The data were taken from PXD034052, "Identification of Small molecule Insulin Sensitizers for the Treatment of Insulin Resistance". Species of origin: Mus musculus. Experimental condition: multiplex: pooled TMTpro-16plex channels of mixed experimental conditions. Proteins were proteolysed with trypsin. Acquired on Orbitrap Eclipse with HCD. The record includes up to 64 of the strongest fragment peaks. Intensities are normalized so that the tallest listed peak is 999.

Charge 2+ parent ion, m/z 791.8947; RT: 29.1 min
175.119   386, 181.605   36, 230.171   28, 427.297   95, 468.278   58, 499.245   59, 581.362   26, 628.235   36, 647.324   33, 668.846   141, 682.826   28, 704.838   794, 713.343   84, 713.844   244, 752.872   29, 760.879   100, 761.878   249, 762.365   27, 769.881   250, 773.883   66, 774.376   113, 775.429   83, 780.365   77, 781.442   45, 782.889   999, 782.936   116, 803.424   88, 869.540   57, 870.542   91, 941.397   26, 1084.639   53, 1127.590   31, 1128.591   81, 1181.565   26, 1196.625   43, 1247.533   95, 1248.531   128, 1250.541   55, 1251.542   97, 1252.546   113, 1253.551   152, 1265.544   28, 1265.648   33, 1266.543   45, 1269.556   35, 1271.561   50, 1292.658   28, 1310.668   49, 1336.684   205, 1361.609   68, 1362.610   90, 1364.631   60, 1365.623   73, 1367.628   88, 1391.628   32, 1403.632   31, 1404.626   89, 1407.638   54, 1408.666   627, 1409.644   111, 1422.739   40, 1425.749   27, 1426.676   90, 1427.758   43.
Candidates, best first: not identified
Precursor neutral mass: 1581.775 Da